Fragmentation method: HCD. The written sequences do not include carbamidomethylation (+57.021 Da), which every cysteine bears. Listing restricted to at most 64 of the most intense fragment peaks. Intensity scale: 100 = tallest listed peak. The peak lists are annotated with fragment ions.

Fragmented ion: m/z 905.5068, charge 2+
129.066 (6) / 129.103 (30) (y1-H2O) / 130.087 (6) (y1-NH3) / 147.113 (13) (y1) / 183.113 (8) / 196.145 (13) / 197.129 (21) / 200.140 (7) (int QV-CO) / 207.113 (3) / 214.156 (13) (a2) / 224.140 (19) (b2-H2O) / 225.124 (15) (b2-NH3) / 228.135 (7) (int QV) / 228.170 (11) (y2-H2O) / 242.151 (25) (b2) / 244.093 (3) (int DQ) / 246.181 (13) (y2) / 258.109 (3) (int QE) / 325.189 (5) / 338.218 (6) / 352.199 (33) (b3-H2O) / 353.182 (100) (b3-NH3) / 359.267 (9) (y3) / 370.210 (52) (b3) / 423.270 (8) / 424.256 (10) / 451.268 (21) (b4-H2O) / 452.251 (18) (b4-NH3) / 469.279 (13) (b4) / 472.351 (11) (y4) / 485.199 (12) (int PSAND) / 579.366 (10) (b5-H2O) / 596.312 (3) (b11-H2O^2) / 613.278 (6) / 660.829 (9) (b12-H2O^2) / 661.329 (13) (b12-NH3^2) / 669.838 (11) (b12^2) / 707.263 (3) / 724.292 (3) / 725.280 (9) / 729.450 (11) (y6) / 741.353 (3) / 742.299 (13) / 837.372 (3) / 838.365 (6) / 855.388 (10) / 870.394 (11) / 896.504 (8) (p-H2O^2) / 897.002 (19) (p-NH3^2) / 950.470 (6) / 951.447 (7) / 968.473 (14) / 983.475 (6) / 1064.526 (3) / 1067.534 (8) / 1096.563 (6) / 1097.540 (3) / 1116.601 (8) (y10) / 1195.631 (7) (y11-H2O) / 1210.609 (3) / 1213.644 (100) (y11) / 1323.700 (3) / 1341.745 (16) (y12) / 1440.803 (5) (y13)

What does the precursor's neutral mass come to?
1808.999 Da, which is the difference m/z − 1.00728 multiplied by 2.

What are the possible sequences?
QLQVKPSANDQELLVK
How sure: 0.99